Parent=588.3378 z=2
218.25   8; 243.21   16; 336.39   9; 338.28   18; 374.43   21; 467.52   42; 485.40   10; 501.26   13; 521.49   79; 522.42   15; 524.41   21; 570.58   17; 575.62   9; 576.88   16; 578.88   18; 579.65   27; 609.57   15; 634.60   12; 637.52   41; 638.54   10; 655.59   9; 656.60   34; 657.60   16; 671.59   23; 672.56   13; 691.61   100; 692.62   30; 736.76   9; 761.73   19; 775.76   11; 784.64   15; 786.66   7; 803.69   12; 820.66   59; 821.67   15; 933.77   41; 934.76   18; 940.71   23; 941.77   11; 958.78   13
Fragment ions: 218.25 y2 +AK | 374.43 y4 +GV | 521.49 y5 +F | 634.60 y6 +I | 691.61 y7 +G | 820.66 y8 +E | 933.77 y9 +L | 243.21 b2 +EL | 485.40 b4 +LE | 655.59 b6 +GI | 958.78 b9 +FGV | 338.28 b3-H2O | 524.41 b5-H2O | 637.52 b6-H2O | 784.64 b7-H2O | 940.71 b9-H2O | 467.52 y9++ or b4-H2O | 579.65 prec-H2O++ | 522.42 y5 M+1 | 638.54 b6-H2O M+1 | 692.62 y7 M+1 | 821.67 y8 M+1 | 934.76 y9 M+1 | 941.77 b9-H2O M+1
Suggested sequence: ELLEGIFGVAK
Chance of being right: 0.99
Not ruled out: nothing close
PTMs: none | Molecular formula: C55H90N12O16 | Theoretical neutral mass: 1174.6598 Da | Bond coverage: 7 of 10 | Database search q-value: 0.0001 | Measured neutral mass: 1174.661 Da | Residues whose order the peaks leave open: E1-L2, G8-V9, A10-K11

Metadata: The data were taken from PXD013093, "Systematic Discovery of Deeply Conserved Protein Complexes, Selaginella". The sample under study is from Selaginella moellendorffii. enzyme=trypsin. Instrument for these spectra: Orbitrap Fusion Lumos. Fragment tolerance: 0.5 m/z.